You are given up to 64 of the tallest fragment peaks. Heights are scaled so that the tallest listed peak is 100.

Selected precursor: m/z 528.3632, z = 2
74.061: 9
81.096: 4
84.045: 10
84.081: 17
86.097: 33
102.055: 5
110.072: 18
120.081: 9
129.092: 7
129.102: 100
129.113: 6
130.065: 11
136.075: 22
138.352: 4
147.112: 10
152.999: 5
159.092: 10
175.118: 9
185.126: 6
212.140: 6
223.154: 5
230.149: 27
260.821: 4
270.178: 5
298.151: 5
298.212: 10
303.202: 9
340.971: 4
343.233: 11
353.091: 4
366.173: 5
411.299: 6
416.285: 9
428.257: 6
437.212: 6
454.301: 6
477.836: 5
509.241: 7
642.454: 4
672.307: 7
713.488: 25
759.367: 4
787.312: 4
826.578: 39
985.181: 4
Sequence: TKLAIILGVK (99%)
Elemental formula: C50H94N12O12; Calculated monoisotopic mass: 1054.7114 Da; Protein match: Short-chain dehydrogenase (ASPBRDRAFT_163630, A0A1L9U3Z2); Protein's organism: Aspergillus brasiliensis; Neutral mass: 1054.712 Da; Order taken from the database: G8-V9
Explained peaks:
74.061: 9 (a1)
81.096: 4 (?)
84.045: 10 (?)
84.081: 17 (Imm-K-17)
86.097: 33 (Imm-L/I)
102.055: 5 (?)
110.072: 18 (?)
120.081: 9 (?)
129.092: 7 (?)
129.102: 100 (y1-18)
129.113: 6 (?)
130.065: 11 (?)
136.075: 22 (?)
138.352: 4 (?)
147.112: 10 (y1)
152.999: 5 (?)
159.092: 10 (?)
175.118: 9 (?)
185.126: 6 (?)
212.140: 6 (b2-18)
223.154: 5 (?)
230.149: 27 (b2)
260.821: 4 (?)
270.178: 5 (LGV internal)
298.151: 5 (?)
298.212: 10 (LAI internal)
303.202: 9 (y3)
340.971: 4 (?)
343.233: 11 (b3)
353.091: 4 (?)
366.173: 5 (?)
411.299: 6 (?)
416.285: 9 (y4)
428.257: 6 (?)
437.212: 6 (?)
454.301: 6 (?)
477.836: 5 (y9^2)
509.241: 7 (?)
642.454: 4 (y6)
672.307: 7 (?)
713.488: 25 (y7)
759.367: 4 (?)
787.312: 4 (?)
826.578: 39 (y8)
985.181: 4 (?)

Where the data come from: Sample organism: Aspergillus brasiliensis CBS 101740. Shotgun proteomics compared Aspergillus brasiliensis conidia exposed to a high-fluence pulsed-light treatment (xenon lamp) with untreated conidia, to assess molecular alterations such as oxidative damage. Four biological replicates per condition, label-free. Conditions of this sample: strain: CBS 101740; material: conidia; treatment: pulsed light; dose: 1.24 J/cm2. The digesting enzyme was trypsin. Measured on Q Exactive HF.